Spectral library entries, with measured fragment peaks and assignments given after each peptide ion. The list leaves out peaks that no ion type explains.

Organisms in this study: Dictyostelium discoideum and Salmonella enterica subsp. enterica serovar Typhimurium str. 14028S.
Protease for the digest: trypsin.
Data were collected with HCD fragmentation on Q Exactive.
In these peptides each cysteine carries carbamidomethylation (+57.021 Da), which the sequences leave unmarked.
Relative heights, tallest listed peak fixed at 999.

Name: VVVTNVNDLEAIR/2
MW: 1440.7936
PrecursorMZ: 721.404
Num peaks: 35
102.0549 21 immonium E
171.1485 804 a2
173.1276 110 int. VT-CO
175.1188 209 y1
183.1125 54 int. VT-H2O
185.1285 20 int. AI
186.1227 50 int. NV-CO
199.1432 999 b2
201.1220 170 int. VT
214.1176 45 int. NV
216.0969 137 int. TN
288.2019 42 y2
297.1544 74 int. VTN-H2O
298.2107 142 b3
300.1927 20 int. VVT
315.1640 114 int. VTN
359.2391 150 y3
381.2474 24 b4-H2O
399.2564 41 b4
488.2786 93 y4
495.2906 44 b5-H2O
496.2735 50 b5-NH3
513.2972 54 b5
601.3647 238 y5
612.3697 23 b6
613.8166 43 y11-NH3^2
712.4039 280 p-H2O^2
716.3927 123 y6
813.4017 46 y7-NH3
830.4326 737 y7
929.5038 314 y8
1026.5090 60 y9-NH3
1043.5432 392 y9
1144.5894 618 y10
1243.6565 379 y11
Confidence in the match: 99%